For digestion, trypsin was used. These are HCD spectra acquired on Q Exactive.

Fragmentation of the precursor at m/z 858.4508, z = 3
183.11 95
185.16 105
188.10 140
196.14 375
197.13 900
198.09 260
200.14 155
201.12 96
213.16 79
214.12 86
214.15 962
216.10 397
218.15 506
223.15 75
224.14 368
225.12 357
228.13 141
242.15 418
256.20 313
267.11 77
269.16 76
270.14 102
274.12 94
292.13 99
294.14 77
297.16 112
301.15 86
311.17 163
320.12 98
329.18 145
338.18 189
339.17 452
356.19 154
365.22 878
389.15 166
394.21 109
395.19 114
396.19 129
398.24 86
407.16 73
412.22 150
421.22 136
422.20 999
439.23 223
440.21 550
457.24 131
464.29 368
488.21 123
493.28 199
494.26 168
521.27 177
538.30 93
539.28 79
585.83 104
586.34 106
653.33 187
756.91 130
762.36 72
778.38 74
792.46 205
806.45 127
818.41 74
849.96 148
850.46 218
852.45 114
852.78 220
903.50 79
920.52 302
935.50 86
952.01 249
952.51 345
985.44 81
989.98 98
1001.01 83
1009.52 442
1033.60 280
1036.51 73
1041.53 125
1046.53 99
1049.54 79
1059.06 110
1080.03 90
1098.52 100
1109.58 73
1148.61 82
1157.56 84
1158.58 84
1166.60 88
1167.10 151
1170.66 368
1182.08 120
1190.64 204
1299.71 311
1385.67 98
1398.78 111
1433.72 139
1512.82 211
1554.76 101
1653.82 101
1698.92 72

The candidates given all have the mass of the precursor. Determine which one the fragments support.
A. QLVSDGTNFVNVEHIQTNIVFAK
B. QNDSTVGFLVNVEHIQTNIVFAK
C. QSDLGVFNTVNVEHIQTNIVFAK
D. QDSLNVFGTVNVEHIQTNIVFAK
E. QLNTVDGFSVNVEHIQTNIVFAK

E, which is QLNTVDGFSVNVEHIQTNIVFAK. How many b and y ions does each candidate match? 17 for A, 15 for B, 16 for C, 15 for D and 25 for E.

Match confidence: almost certain
Peak annotations:
218.15,y2
365.22,y3
183.11,y3(2+)
464.29,y4
792.46,y7
920.52,y8
1033.60,y9
1170.66,y10
585.83,y10(2+)
1299.71,y11
1398.78,y12
1512.82,y13
756.91,y13(2+)
806.45,y14(2+)
1698.92,y15
849.96,y15(2+)
952.01,y17(2+)
1009.52,y18(2+)
1059.06,y19(2+)
1109.58,y20(2+)
1166.60,y21(2+)
242.15,b2
356.19,b3
457.24,b4
1653.82,b15
200.14,y2-H2O
201.12,y2-NH3
903.50,y8-NH3
1001.01,y18-NH3(2+)
224.14,b2-H2O
225.12,b2-NH3
338.18,b3-H2O
339.17,b3-NH3
439.23,b4-H2O
440.21,b4-NH3
538.30,b5-H2O
539.28,b5-NH3
653.33,b6-H2O
1157.56,b11-H2O
1385.67,b13-H2O
762.36,b14-NH3(2+)
818.41,b15-H2O(2+)
989.98,b18-H2O(2+)
1046.53,b19-H2O(2+)
214.15,a2
852.45,precursor-H2O(3+)
852.78,precursor-NH3(3+)
185.16,internal-IV-CO
188.10,internal-NT-CO
198.09,internal-NT-H2O
213.16,internal-IV
214.12,internal-VN
216.10,internal-NT
228.13,internal-LN
267.11,internal-EH
274.12,internal-GFS-H2O
292.13,internal-GFS
301.15,internal-SVN
311.17,internal-LNT-H2O
320.12,internal-DGF
329.18,internal-LNT
407.16,internal-DGFS
586.34,y10(2+) M+1
850.46,y15(2+) M+1
952.51,y17(2+) M+1
1167.10,y21(2+) M+1